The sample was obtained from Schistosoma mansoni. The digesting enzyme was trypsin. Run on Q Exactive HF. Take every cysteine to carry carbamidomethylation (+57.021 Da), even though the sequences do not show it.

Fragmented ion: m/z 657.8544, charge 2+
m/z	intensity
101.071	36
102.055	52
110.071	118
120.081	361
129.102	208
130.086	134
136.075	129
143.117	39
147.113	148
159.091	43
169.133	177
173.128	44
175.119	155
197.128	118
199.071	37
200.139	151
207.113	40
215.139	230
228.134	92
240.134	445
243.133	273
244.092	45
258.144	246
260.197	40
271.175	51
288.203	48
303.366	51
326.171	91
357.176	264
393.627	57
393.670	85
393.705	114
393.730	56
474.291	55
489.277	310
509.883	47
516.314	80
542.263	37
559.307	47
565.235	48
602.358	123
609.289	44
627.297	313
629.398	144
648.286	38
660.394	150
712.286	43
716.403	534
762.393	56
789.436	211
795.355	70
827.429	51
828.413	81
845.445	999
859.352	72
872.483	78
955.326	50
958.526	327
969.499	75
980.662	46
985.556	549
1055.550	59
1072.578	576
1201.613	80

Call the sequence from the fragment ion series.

Precursor: m/z 657.8544; charge: 2+; neutral mass: 1313.694 Da.

Take water plus a proton (19.018) as the start and read the y series from the C-terminus:
y1 175.119: +156.101 = R
y2 288.203: +113.084 = L/I
y4 489.277: +201.074 = a gap that could be N + S
y5 602.358: +113.081 = L/I
y6 716.403: +114.045 = N
y7 845.445: +129.042 = E
y8 958.526: +113.081 = L/I
y9 1072.578: +114.052 = N
y10 1201.613: +129.035 = E
From the last y ion to the intact peptide (MH+): 113.09 = L/I

From a start of one proton (1.007), the b ions read from the N-terminal end:
b2 243.133: +242.126 = a gap that could be E + L/I, or K + N
b3 357.176: +114.043 = N

These singly charged ions give only part of the sequence: LENLENL[201.074 Da]LR. L = Leu or Ile.

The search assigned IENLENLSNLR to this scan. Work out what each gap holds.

201.074 = SN (calculated 201.075)
Calculated mass 1313.694 Da; observed 1313.694 Da.

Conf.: 0.99
Identified fragments: 102.055 imm. E; 175.119 y1; 200.139 int(NL-CO); 215.139 a2; 228.134 int(NL); 243.133 b2; 244.092 int(EN); 271.175 y2-NH3; 288.203 y2; 357.176 b3; 489.277 y4; 602.358 y5; 716.403 y6; 827.429 y7-H2O; 828.413 y7-NH3; 845.445 y7; 958.526 y8; 1055.550 y9-NH3; 1072.578 y9; 1201.613 y10
Likely co-fragmented peptide: GSLAPVESVDVIK [z=2] - 147.113 y1; 258.144 b3; 260.197 y2; 474.291 y4; 660.394 y6; 789.436 y7; 985.556 y9